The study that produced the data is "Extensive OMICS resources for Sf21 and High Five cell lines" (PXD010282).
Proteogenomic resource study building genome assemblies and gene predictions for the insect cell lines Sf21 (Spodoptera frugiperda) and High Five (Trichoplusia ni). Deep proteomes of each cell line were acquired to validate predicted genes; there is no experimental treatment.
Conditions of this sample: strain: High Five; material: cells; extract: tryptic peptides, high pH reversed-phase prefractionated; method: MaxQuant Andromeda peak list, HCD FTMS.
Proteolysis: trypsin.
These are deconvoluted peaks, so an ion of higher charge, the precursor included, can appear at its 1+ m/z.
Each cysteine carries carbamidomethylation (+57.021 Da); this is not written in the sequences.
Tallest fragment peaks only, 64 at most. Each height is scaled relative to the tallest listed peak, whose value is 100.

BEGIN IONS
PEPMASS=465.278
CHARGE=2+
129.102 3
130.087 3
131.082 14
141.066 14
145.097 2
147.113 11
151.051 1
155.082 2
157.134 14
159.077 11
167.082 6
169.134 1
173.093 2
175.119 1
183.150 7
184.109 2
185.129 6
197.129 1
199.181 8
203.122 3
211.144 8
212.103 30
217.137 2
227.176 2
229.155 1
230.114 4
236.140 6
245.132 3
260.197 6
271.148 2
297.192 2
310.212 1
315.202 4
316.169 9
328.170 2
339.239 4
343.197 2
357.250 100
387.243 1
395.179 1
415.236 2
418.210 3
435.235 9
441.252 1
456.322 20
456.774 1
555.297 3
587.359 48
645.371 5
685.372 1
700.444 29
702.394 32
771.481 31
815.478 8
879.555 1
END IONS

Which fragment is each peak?
y1 +K = 147.113 | y2 +L = 260.197 | y3 +P = 357.250 | y4 +V = 456.322 | y5 +M = 587.359 | y6 +I = 700.444 | y7 +A = 771.481 | b2 +GT = 159.077 | b3 +A = 230.114 | b4 +I = 343.197 | y1-H2O = 129.102 | y1-NH3 = 130.087 | y3-H2O = 339.239 | b2-H2O = 141.066 | b3-H2O = 212.103 | b6-H2O = 555.297 | a2 = 131.082 | a4 = 315.202 | internal TA-CO = 145.097 | internal TA-H2O = 155.082 | internal AI-CO = 157.134 | internal VP-CO = 169.134 | internal TA = 173.093 | internal PL-CO = 183.150 | internal AI = 185.129 | internal VP = 197.129 | internal PL = 211.144 | internal IM-CO = 217.137 | internal IM = 245.132 | internal VPL = 310.212 | internal AIM = 316.169 | internal MVP = 328.170 | internal AIMV = 415.236 | internal IMVP = 441.252

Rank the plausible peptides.
GTAIMVPLK (confidence 0.99)

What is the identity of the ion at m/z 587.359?
The peak at m/z 587.359 comes from y5, that is, the last 5 residues (MVPLK), charge 1+.

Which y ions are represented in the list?
y1, y2, y3, y4, y5, y6 and y7.

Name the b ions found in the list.
b2, b3 and b4.

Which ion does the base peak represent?
m/z 357.250 is due to y3, that is, the last 3 residues (PLK), charge 1+.